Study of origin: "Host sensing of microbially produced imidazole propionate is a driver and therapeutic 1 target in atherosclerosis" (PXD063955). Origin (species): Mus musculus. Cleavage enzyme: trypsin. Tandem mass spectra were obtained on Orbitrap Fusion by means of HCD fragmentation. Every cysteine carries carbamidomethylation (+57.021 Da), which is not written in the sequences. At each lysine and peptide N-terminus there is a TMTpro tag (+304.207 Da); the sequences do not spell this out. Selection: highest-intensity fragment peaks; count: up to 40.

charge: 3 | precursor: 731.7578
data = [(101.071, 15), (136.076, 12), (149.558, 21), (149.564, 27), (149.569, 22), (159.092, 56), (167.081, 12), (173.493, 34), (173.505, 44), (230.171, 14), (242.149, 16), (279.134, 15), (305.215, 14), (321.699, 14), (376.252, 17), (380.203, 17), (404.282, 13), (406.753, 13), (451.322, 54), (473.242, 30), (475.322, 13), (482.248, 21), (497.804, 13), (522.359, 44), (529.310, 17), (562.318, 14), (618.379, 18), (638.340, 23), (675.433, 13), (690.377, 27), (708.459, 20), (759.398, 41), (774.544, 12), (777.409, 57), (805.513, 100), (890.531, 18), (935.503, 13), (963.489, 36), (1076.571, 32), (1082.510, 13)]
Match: AGEQSWIQALPSVAK
Assignment confidence: 0.99
Modified residues: only the fixed ones; Precursor mass error: +3.0 ppm; Matched intensity: 54%; Backbone bonds with an ion: 10 of 14; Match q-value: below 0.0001; Order not shown by the fragments: G2-E3, Q8-L10, S12-V13
Peak annotations:
* 101.071 = imm(Q)
* 159.092 = imm(W)
* 242.149 = int. IQ
* 305.215 = tag ion
* 376.252 = b1
* 451.322 = y1
* 522.359 = y2
* 562.318 = b3
* 690.377 = b4
* 708.459 = y4
* 759.398 = b5-H2O
* 777.409 = b5
* 805.513 = y5
* 963.489 = b6
* 1076.571 = b7